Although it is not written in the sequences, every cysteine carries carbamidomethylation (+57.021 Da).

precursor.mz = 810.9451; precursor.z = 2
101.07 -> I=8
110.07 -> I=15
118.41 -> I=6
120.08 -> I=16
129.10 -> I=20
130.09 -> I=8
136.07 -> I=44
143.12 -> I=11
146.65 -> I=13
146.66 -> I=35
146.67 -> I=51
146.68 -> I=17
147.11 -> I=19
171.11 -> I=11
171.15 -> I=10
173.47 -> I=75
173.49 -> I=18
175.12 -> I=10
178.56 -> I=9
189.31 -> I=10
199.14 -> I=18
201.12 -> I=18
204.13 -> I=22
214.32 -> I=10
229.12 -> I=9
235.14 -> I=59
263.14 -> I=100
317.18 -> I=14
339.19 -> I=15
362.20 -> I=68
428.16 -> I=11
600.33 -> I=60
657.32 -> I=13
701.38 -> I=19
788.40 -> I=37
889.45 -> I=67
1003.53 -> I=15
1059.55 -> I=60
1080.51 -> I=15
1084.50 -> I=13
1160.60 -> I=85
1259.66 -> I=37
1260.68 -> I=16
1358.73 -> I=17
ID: YVVVTGITSTPLGEGK, 0.99
Modified residues: none
Calculated monoisotopic mass: 1619.8770 Da
Error: -0.9 ppm
Intensity explained: 67%
Bonds covered: 10 of 15
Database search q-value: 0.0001
Stretches of unproven order: Y1-V2, G6-I7, P11-E14
Assignments: 147.11 -> y1+ | 204.13 -> y2+ | 600.33 -> y6+ | 701.38 -> y7+ | 788.40 -> y8+ | 889.45 -> y9+ | 1059.55 -> y11+ | 1160.60 -> y12+ | 1259.66 -> y13+ | 1358.73 -> y14+ | 263.14 -> b2+ | 362.20 -> b3+ | 129.10 -> y1-H2O+ | 130.09 -> y1-NH3+ | 1003.53 -> b10-H2O+ | 235.14 -> a2+ | 143.12 -> internal GI-CO | 171.11 -> internal GI | 171.15 -> internal VV-CO | 199.14 -> internal VV | 201.12 -> internal VT | 136.07 -> imm Y

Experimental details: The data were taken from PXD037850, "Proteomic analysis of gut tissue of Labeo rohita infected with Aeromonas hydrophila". The sample originates from Labeo rohita. The digesting enzyme was trypsin. These are HCD spectra acquired on Orbitrap Fusion.